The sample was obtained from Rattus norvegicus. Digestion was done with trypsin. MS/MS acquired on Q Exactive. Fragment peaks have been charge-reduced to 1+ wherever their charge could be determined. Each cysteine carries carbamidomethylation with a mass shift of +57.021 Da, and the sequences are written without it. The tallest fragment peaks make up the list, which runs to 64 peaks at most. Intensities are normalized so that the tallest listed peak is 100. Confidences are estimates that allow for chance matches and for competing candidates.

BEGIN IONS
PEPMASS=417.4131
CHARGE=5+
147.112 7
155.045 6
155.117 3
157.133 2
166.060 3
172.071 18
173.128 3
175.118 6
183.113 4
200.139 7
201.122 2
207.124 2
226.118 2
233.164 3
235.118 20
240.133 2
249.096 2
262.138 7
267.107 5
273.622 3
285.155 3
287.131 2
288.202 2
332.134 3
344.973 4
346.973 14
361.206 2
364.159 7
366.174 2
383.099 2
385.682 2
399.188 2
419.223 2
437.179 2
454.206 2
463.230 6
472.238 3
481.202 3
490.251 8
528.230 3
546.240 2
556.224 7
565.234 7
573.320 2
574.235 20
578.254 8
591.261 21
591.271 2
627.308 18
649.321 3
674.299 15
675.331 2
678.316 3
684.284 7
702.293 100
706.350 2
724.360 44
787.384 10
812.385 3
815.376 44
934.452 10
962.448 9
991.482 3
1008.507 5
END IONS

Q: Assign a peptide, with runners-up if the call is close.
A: HPDSHQLFIGNLPHEVDK [0.99]

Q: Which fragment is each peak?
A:
- y1, 147.112
- int. GN, 172.071
- a2, 207.124
- b2, 235.118
- int. HE-H2O, 249.096
- y2, 262.138
- int. HE, 267.107
- int. IGN, 285.155
- b3-H2O, 332.134
- y3, 361.206
- int. PHE, 364.159
- int. HEV, 366.174
- b7-H2O++, 399.188
- y7++, 419.223
- b4, 437.179
- int. PHEV, 463.230
- y4-H2O, 472.238
- int. HEVD, 481.202
- y4, 490.251
- a5, 546.240
- b5-H2O, 556.224
- int. PDSHQ, 565.234
- b5, 574.235
- int. PHEVD, 578.254
- y5, 627.308
- y17+++, 649.321
- a6, 674.299
- int. PDSHQL, 678.316
- b6-H2O, 684.284
- b6, 702.293
- y6-H2O, 706.350
- y6, 724.360
- a7, 787.384
- b7, 815.376
- y8-NH3, 934.452
- b8, 962.448
- y9-NH3, 991.482
- y9, 1008.507

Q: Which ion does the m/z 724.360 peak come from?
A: That peak, m/z 724.360, is y6: the last 6 residues (PHEVDK), charge 1+.

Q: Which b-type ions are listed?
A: b2, b4, b5, b6, b7 and b8.

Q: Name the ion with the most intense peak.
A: m/z: 702.293 | Ion: b6 | Description: the first 6 residues (HPDSHQ), charge 1+